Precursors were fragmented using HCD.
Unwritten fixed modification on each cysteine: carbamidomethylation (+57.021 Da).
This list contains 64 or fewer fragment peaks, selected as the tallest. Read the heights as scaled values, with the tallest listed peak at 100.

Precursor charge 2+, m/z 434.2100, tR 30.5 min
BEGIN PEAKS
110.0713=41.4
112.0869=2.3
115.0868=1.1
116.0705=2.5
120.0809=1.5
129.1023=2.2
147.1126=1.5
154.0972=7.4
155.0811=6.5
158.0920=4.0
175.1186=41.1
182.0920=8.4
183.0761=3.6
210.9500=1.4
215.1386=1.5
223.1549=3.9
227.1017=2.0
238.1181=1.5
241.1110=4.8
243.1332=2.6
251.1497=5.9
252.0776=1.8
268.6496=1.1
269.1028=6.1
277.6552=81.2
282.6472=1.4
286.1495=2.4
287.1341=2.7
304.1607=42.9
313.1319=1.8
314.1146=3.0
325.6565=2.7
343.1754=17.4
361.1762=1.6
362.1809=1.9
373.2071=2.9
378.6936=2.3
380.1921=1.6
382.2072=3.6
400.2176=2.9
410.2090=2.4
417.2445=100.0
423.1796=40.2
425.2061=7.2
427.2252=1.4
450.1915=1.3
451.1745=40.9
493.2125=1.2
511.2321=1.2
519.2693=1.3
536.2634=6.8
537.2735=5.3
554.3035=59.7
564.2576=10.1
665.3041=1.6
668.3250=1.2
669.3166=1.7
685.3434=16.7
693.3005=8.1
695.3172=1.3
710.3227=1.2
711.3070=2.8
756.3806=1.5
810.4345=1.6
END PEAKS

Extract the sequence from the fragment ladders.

Precursor at m/z 434.2100 and 2+, hence neutral mass 866.405 Da.

Reading from the C-terminal end, the y series starts at water plus a proton (19.018):
y1 175.1186: +156.1008 = R
y2 304.1607: +129.0421 = E
y3 417.2445: +113.0838 = L/I
y4 554.3035: +137.0590 = H
y5 685.3434: +131.0399 = M
y6 756.3806: +71.0372 = A
Whole peptide (MH+) minus the last y ion: 111.03 = an unresolved gap

b ions: N-terminus first, starting mass one proton (1.007):
b? 183.0761: +182.0688 = an unresolved gap
b? 314.1146: +131.0385 = M
b? 451.1745: +137.0599 = H
b? 564.2576: +113.0831 = L/I
b? 693.3005: +129.0429 = E
Last b ion to whole peptide (MH+, less water): 156.10 = R

Partial sequence: {111.03}AMHLER. Leu and Ile weigh the same, so both are written L.

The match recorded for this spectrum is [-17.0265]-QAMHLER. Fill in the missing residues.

The gap of 111.03 is [-17.0265]-Q, calculated 111.032.
Its calculated mass is 866.407 Da, and the precursor gives 866.405.

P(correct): 0.99
Matched peaks:
110.0713 immonium H
112.0869 immonium R-NH3
155.0811 a2+
158.0920 y1-NH3+
175.1186 y1+
183.0761 b2+
215.1386 internal LE-CO
223.1549 internal HL-CO
243.1332 internal LE
251.1497 internal HL
268.6496 y4-H2O++
277.6552 y4++
286.1495 y2-H2O+
287.1341 y2-NH3+
304.1607 y2+
314.1146 b3+
343.1754 y5++
362.1809 internal HLE-H2O
378.6936 y6++
380.1921 internal HLE
400.2176 y3-NH3+
417.2445 y3+
423.1796 a4+
425.2061 parent-H2O++
451.1745 b4+
511.2321 internal MHLE
536.2634 a5+
537.2735 y4-NH3+
554.3035 y4+
564.2576 b5+
665.3041 a6+
685.3434 y5+
693.3005 b6+
756.3806 y6+